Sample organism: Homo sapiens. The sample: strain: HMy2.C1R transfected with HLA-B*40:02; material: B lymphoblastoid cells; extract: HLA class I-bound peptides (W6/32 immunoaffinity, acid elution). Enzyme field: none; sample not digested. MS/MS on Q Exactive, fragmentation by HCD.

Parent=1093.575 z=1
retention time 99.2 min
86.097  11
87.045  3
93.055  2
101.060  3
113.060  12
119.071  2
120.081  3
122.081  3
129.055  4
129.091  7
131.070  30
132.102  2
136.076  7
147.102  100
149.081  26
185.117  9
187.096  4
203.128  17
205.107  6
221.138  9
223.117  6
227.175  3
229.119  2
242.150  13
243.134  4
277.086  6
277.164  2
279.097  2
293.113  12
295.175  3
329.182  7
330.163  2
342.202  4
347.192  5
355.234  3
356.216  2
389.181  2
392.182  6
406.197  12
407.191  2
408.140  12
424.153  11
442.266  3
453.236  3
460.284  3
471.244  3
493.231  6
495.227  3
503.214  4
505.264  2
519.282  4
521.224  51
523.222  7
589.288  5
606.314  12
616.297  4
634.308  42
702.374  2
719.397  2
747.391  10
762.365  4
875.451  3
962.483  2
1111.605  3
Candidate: LDYEIIQSL
Match confidence: firm
Mods: none; Formula: C50H80N10O17; Monoisotopic mass: 1092.5703 Da; Intensity explained: 38%; Bonds covered: 7 of 8; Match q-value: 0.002; Order not shown by the fragments: L1-D2
Peak annotations: 521.224 b4, 634.308 b5, 406.197 int. YEI, 606.314 a5, 408.140 int. DYE, 86.097 immonium L/I, 747.391 b6, 136.076 immonium Y, 329.182 y3-H2O, 392.182 b3, 493.231 a4, 347.192 y3, 503.214 b4-H2O, 519.282 int. YEII, 616.297 b5-H2O, 875.451 b7, 355.234 int. IIQ, 442.266 y4-H2O, 132.102 y1, 229.119 b2, 962.483 b8, 719.397 a6, 356.216 int. EII